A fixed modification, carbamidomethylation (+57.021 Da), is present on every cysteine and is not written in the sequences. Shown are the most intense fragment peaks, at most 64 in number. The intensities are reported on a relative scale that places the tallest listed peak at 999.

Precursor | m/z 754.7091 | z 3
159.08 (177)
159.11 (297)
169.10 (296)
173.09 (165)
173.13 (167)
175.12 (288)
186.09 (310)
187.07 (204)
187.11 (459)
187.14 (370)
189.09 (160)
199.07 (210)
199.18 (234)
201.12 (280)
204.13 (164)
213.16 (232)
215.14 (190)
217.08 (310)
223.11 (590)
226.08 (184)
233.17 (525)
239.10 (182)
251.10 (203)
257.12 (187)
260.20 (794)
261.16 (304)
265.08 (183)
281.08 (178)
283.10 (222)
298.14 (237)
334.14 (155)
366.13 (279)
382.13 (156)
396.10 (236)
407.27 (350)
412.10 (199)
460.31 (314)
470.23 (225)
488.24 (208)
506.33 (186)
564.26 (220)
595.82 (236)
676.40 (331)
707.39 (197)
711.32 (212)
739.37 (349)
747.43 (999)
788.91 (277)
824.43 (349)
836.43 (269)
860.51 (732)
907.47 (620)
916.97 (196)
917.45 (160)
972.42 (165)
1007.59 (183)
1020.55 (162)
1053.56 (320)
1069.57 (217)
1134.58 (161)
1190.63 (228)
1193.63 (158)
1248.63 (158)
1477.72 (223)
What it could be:
  VSENGQAVDATHGEFVDVFLK [confident]
Mass error: +4.0 ppm
Bonds covered: 10 of 20
Precursor neutral mass: 2261.105 Da
Order not shown by the fragments: V1-S2, E3-N4, G5-Q6, D9-T11, G13-D17, L20-K21
Peak assignments: 260.20 -> y2, 187.11 -> b2, 407.27 -> y3, 739.37 -> y13 2+, 824.43 -> y15 2+, 1053.56 -> y9, 159.11 -> a2, 169.10 -> b2-H2O, 788.91 -> y14 2+, 298.14 -> b3-H2O, 595.82 -> y10 2+, 1190.63 -> y10, 1477.72 -> y13, 916.97 -> y17 2+, 257.12 -> int GQA, 506.33 -> y4, 204.13 -> y3 2+, 334.14 -> int GEF

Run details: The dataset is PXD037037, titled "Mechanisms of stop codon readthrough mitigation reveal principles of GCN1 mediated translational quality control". Species in the dataset: Caenorhabditis elegans and Homo sapiens. Cleavage enzyme: trypsin. Fragmentation by HCD; spectra measured on Q Exactive HF.